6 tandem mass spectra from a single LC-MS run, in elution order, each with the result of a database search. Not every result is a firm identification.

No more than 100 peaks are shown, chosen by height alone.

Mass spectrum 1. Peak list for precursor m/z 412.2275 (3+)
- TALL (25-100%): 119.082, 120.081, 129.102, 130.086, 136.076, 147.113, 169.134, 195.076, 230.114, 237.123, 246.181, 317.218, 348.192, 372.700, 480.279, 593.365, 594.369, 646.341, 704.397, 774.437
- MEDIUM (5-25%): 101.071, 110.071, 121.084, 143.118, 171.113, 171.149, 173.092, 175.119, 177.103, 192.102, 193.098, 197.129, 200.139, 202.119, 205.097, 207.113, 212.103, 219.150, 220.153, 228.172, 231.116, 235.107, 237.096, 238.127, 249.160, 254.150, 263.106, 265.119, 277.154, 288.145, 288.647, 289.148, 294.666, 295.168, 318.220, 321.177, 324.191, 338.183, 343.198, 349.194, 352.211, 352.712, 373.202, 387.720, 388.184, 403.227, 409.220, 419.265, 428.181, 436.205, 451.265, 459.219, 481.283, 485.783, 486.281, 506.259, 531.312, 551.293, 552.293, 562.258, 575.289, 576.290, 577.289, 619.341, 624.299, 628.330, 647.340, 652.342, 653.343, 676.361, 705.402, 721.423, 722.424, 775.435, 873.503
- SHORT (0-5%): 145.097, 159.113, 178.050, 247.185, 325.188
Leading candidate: TYPVKPLDSSK [very strong]
Mods: none
Labelled peaks: 147.11 is y1 | 321.18 is y3 | 436.21 is y4 | 646.34 is y6 | 774.44 is y7 | 387.72 is y7 2+ | 873.50 is y8 | 485.78 is y9 2+ | 324.19 is y9 3+ | 265.12 is b2 | 129.10 is y1-H2O | 130.09 is y1-NH3 | 628.33 is y6-H2O | 237.12 is a2 | 136.08 is immonium Y | 238.13 is a2 iso1 | 486.28 is y9 2+ iso1 | 647.34 is y6 iso1 | 775.44 is y7 iso1

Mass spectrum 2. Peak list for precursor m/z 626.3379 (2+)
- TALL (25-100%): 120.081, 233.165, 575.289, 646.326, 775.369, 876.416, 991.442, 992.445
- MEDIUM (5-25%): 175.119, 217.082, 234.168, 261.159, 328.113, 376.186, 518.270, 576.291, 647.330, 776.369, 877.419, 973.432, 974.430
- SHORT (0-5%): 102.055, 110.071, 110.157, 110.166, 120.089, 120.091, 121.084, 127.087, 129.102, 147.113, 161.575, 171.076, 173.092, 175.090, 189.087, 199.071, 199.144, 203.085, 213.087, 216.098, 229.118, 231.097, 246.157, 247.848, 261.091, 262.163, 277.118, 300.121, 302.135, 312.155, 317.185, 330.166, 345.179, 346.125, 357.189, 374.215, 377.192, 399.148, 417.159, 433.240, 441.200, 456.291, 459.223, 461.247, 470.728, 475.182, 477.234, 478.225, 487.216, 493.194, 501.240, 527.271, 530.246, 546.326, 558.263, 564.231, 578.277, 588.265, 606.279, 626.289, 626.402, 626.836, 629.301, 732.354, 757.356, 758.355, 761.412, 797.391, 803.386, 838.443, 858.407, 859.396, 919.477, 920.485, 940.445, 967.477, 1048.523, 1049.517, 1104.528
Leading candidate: VVIHAGQDDLGK [moderate]
Labelled peaks: 147.11 is y1 | 732.35 is y7 | 803.39 is y8 | 940.45 is y9 | 470.73 is y9 2+ | 527.27 is y10 2+ | 199.14 is b2 | 129.10 is y1-H2O | 530.25 is y5-NH3 | 518.27 is y10-H2O 2+ | 459.22 is b9-H2O 2+ | 110.07 is immonium H

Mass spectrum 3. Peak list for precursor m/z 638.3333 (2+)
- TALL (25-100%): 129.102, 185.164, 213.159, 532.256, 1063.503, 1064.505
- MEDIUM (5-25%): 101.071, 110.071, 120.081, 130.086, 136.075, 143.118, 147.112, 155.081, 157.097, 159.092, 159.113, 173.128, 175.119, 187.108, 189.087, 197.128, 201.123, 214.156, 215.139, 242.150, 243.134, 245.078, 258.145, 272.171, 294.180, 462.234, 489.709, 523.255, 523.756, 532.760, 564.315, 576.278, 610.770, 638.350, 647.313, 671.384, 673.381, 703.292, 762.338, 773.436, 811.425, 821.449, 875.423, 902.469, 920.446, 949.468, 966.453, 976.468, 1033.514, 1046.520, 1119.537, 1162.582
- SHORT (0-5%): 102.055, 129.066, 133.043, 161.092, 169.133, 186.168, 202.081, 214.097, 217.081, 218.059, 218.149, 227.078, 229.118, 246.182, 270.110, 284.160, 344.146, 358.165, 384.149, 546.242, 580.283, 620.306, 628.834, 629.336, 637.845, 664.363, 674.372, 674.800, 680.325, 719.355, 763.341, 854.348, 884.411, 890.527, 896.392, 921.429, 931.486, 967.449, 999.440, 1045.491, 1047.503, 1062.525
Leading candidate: LVSTIDANFAD[Dehydrated]K [strong]
Mods: dehydration on D11
Labelled peaks: 147.11 is y1 | 462.23 is y4 | 576.28 is y5 | 647.31 is y6 | 762.34 is y7 | 875.42 is y8 | 976.47 is y9 | 1063.50 is y10 | 532.26 is y10 2+ | 213.16 is b2 | 129.10 is y1-H2O | 130.09 is y1-NH3 | 1045.49 is y10-H2O | 523.26 is y10-H2O 2+ | 185.16 is a2 | 159.11 is int. VS-CO | 161.09 is int. ST-CO | 187.11 is int. VS | 189.09 is int. ST | 197.13 is int. TI-H2O | 201.12 is int. ID-CO | 215.14 is int. TI | 229.12 is int. ID | 120.08 is immonium F | 186.17 is a2 iso1 | 532.76 is y10 2+ iso1 | 763.34 is y7 iso1 | 1064.51 is y10 iso1

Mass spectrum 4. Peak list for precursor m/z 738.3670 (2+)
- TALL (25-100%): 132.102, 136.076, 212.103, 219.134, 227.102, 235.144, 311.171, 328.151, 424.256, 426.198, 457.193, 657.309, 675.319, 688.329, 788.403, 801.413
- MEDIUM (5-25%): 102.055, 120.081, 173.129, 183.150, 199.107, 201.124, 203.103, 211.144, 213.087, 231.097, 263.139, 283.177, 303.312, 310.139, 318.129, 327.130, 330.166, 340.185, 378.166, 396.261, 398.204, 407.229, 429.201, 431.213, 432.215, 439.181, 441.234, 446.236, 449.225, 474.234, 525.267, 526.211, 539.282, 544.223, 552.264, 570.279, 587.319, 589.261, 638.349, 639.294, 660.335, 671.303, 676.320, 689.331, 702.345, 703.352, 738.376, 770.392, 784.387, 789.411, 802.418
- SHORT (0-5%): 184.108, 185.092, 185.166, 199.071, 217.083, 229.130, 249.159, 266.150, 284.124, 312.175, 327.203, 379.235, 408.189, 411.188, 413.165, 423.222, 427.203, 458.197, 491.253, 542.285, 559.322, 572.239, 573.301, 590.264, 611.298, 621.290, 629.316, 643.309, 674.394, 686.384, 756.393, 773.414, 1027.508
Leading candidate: YVDPNVLPETESL [very strong]
Mods: none
Labelled peaks: 132.10 is y1 | 219.13 is y2 | 449.23 is y4 | 675.32 is y6 | 788.40 is y7 | 263.14 is b2 | 378.17 is b3 | 589.26 is b5 | 688.33 is b6 | 801.41 is b7 | 1027.51 is b9 | 201.12 is y2-H2O | 330.17 is y3-H2O | 431.21 is y4-H2O | 657.31 is y6-H2O | 770.39 is y7-H2O | 572.24 is b5-NH3 | 671.30 is b6-NH3 | 784.39 is b7-NH3 | 235.14 is a2 | 660.34 is a6 | 773.41 is a7 | 183.15 is int. LP-CO | 184.11 is int. PN-CO | 185.09 is int. DP-CO | 199.07 is int. ES-H2O | 199.11 is int. PE-CO | 203.10 is int. ET-CO | 211.14 is int. LP | 212.10 is int. PN | 213.09 is int. DP | 217.08 is int. ES | 227.10 is int. PE | 231.10 is int. ET | 310.14 is int. PET-H2O | 311.17 is int. PNV | 318.13 is int. TES | 327.13 is int. DPN | 327.20 is int. NVL | 328.15 is int. PET | 340.19 is int. LPE | 424.26 is int. PNVL | 426.20 is int. VDPN | 441.23 is int. LPET | 457.19 is int. PETE | 544.22 is int. PETES | 102.06 is immonium E | 136.08 is immonium Y | 312.18 is int. PNV iso1 | 427.20 is int. VDPN iso1 | 458.20 is int. PETE iso1 | 590.26 is b5 iso1 | 676.32 is y6 iso1 | 689.33 is b6 iso1 | 789.41 is y7 iso1 | 802.42 is b7 iso1

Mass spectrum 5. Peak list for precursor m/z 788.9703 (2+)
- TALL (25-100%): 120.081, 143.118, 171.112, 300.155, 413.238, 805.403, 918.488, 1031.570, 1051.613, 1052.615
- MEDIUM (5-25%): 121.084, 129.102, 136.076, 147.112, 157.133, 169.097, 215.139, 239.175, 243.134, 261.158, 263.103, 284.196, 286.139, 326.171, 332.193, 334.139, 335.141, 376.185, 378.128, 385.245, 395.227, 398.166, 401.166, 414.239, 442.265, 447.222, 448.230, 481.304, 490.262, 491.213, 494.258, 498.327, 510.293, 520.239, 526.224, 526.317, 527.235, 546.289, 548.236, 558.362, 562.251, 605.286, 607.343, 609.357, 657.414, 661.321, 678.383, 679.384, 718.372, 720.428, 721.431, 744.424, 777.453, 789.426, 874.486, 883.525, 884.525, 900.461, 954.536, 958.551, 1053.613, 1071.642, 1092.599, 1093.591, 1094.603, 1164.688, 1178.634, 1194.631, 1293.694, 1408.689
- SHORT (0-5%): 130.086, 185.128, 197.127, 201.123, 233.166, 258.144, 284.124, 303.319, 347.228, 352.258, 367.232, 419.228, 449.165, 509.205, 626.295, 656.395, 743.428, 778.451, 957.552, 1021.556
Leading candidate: LGIEIPAPEVLAVQK [very strong]
Mods: none
Labelled peaks: 147.11 is y1 | 558.36 is y5 | 883.53 is y8 | 442.27 is y8 2+ | 1051.61 is y10 | 1164.69 is y11 | 171.11 is b2 | 284.20 is b3 | 413.24 is b4 | 526.32 is b5 | 129.10 is y1-H2O | 130.09 is y1-NH3 | 258.14 is y2-NH3 | 395.23 is b4-H2O | 143.12 is a2 | 385.25 is a4 | 498.33 is a5 | 300.16 is int. GIE | 326.17 is int. PEV | 494.26 is int. PAPEV | 510.29 is int. PEVLA | 607.34 is int. PAPEVL | 609.36 is int. PEVLAV | 414.24 is b4 iso1 | 884.53 is y8 iso1 | 1052.62 is y10 iso1 | 1053.61 is y10 iso2

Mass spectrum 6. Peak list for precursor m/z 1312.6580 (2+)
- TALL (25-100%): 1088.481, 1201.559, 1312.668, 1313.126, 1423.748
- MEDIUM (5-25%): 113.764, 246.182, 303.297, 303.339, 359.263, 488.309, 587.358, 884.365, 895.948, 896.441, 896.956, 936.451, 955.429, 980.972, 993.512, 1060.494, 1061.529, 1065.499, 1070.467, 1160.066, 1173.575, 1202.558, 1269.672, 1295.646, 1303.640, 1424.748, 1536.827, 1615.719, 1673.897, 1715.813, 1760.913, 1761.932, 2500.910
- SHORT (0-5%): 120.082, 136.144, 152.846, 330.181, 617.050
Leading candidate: AFSPTC[Carbamidomethyl]TVSHIPGYINYLDELVK [strong]
Mods: carbamidomethylation on C6
Labelled peaks: 246.18 is y2 | 359.26 is y3 | 488.31 is y4 | 993.51 is y8 | 1269.67 is y10 | 1423.75 is y12 | 1536.83 is y13 | 1673.90 is y14 | 1760.91 is y15 | 1160.07 is y20 2+ | 1088.48 is b10 | 1201.56 is b11 | 1070.47 is b10-H2O | 1060.49 is b19-NH3 2+ | 1173.58 is a11 | 1303.64 is precursor-H2O 2+ | 120.08 is immonium F | 1202.56 is b11 iso1 | 1424.75 is y12 iso1

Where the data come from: Proteins were proteolysed with trypsin. The technique used to fragment the peptides was HCD.